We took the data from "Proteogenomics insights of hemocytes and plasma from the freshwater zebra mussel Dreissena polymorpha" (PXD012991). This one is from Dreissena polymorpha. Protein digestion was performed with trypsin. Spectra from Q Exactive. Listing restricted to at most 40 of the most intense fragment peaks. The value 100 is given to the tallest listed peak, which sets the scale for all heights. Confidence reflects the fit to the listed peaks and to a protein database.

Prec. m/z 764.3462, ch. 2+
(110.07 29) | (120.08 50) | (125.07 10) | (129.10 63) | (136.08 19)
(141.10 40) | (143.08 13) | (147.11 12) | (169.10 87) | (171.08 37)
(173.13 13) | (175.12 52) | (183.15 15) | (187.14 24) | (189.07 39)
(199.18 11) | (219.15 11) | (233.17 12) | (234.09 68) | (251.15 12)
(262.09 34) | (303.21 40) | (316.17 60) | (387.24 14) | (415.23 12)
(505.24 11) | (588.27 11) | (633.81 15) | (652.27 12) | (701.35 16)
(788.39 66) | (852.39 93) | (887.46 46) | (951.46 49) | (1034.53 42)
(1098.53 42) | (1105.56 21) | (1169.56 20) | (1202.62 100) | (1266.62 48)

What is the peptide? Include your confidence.
1) C(cam)TPAFVSLM(ox)ENSR | very likely

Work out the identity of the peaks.
imm(F) = 120.08, y1 = 175.12, a2 = 234.09, b2 = 262.09, internal PAF = 316.17, internal PAFV = 415.23, y4 = 505.24, y5-64 = 588.27, y11^2 = 633.81, y5 = 652.27, y7-64 = 788.39, y7 = 852.39, y8-64 = 887.46, y8 = 951.46, y9-64 = 1034.53, y9 = 1098.53, y10-64 = 1105.56, y10 = 1169.56, y11-64 = 1202.62, y11 = 1266.62